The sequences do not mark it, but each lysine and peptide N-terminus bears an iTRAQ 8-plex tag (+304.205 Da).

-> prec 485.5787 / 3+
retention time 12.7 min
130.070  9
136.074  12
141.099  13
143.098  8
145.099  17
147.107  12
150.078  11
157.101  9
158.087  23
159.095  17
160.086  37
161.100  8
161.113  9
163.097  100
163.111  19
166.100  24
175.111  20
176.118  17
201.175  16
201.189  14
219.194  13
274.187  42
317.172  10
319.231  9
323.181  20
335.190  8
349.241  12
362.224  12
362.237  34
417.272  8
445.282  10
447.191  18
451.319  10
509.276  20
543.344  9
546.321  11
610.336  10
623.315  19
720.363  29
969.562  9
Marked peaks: y2 +VR (274.187), y5 +AYD (623.315), y6 +P (720.363), b1 +G (362.237), b2 +M[Oxidation] (509.276), immonium Y (136.074)
Peptide candidates:
1. GM[Oxidation]EPPAYDVR	firm
Precursor mass error: -2.4 ppm; Cleavages seen: 5 of 9; From protein: Aldehyde:ferredoxin oxidoreductase (TEU_10675, A0A097QWD5); Protein positions: 438-447; Observed mass: 1453.714 Da

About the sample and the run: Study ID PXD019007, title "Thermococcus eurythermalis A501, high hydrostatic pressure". Sample: Thermococcus eurythermalis. Quantitative proteomics of the hyperthermophilic, piezophilic archaeon Thermococcus eurythermalis A501 under extreme stresses, here high hydrostatic pressure. Cells grown at 40 MPa (at 85°C and 95°C) were compared with the optimal condition (85°C, pH 7, 2.3% NaCl, 10 MPa), using quadruplicate cultures and 8-plex iTRAQ labelling. Conditions of this sample: strain: A501; material: cells; medium: Thermococcales rich medium; genome: CP008887-CP008888. The protease used was trypsin. Measured on TripleTOF 5600.